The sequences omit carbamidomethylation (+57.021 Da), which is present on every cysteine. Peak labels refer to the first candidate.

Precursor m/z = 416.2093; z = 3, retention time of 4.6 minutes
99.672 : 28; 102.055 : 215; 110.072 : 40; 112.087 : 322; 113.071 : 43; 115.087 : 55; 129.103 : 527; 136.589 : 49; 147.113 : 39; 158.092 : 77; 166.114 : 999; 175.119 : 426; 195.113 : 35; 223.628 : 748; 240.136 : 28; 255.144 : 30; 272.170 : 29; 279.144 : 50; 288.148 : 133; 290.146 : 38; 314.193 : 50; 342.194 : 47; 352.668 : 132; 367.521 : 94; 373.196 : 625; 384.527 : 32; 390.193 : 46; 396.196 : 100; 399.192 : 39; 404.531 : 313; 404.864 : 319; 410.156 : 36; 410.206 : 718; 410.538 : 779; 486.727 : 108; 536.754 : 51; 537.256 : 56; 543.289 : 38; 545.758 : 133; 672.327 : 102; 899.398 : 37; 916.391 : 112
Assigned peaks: {"R-NH3 immonium": 112.087, "y1-NH3": 158.092, "y1": 175.119, "y3²⁺": 223.628, "y2": 290.146, "prec-H2O³⁺": 410.206, "prec-NH3³⁺": 410.538, "b9²⁺": 536.754, "b9²⁺ M+1": 537.256}
Assignment: TTSWIDPRDR
Estimated confidence: very weak

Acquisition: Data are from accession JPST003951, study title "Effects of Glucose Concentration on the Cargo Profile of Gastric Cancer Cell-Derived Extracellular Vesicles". Sample species: Mus musculus. enzyme=trypsin. Mass spectrometer: Q Exactive.